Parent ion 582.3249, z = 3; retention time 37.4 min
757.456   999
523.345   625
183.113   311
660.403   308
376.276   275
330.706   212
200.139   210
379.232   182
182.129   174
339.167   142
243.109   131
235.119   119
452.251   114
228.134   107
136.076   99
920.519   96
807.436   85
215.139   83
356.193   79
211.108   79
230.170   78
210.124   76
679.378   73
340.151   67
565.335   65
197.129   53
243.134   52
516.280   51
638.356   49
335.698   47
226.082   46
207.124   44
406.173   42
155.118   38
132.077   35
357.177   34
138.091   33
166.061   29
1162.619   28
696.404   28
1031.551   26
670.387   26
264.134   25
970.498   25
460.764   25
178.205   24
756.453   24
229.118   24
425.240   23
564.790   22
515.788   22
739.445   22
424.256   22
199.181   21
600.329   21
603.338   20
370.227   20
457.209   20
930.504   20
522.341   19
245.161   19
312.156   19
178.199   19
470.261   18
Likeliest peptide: QVEILNQYPHFK[TMT6plex]
Est. probability: 0.99
Other possibilities: none close
Modified residues: a TMT 6/10/11-plex tag on K12
Theoretical neutral mass: 1743.9511 Da
Share of listed intensity explained: 80%
Protein: Epoxide hydrolase 1 (Ephx1, Q9D379)
Residues: 106-117
Taxon: Mus musculus
Residues the ladder does not order: Q1-V2, N6-Q7
Fragment assignments: [(136.076, "Imm-Y"), (200.139, "a2"), (207.124, "int(PH-CO)"), (210.124, "b2-H2O"), (211.108, "b2-NH3"), (215.139, "int(EI-CO)"), (228.134, "b2"), (229.118, "int(VE)"), (230.170, "intact tag"), (235.119, "int(PH)"), (243.109, "int(NQ)"), (243.134, "int(EI)"), (330.706, "y3++"), (339.167, "b3-H2O"), (340.151, "b3-NH3"), (356.193, "int(LNQ)"), (357.177, "b3"), (376.276, "y1"), (379.232, "y4++"), (406.173, "int(NQY)"), (452.251, "b4-H2O"), (460.764, "y5++"), (470.261, "b4"), (516.280, "y6-NH3++"), (523.345, "y2"), (565.335, "b5-H2O"), (638.356, "y8++"), (660.403, "y3"), (679.378, "b6-H2O"), (739.445, "y4-H2O"), (757.456, "y4"), (807.436, "b7-H2O"), (920.519, "y5"), (970.498, "b8-H2O"), (1031.551, "y6-NH3"), (1162.619, "y7")]

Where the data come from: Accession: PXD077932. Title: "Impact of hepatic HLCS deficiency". Sample origin: Mus musculus. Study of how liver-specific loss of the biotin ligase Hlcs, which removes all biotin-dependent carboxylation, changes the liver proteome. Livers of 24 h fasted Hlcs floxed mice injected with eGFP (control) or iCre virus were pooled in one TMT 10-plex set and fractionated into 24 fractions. Conditions of this sample: run type: fraction series; material: liver; genotype: Hlcs floxed; time: 24 h fasted; tmt mix: eGFP-injected control and iCre-injected Hlcs liver knockout; fraction: 1. Digest: trypsin. MS/MS on Orbitrap Fusion Lumos, fragmentation by HCD.